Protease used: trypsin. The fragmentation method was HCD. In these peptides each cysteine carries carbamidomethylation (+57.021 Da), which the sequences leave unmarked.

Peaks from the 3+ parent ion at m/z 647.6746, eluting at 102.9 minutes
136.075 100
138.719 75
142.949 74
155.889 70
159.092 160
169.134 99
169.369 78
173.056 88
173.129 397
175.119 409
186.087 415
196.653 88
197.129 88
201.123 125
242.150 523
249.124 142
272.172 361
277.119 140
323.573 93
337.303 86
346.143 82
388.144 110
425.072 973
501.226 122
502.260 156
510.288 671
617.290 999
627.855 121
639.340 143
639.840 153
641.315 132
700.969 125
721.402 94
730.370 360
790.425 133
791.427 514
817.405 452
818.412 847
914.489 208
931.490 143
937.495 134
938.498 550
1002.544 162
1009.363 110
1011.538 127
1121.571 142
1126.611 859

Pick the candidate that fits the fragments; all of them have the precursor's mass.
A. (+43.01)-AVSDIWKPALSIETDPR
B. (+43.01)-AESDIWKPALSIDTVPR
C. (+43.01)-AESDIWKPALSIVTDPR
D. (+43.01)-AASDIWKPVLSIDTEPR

It's D: (+43.01)-AASDIWKPVLSIDTEPR. A count of matched b and y ions gives 6 for A, 2 for B, 2 for C and 12 for D.

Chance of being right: 99%
Interpreted peaks: 617.290 -> y5, 1126.611 -> y10, 817.405 -> y7, 186.087 -> b2, 175.119 -> y1, 272.172 -> y2, 730.370 -> y6, 159.092 -> immonium W, 502.260 -> y4, 1011.538 -> b9, 501.226 -> b5, 627.855 -> y11++, 388.144 -> b4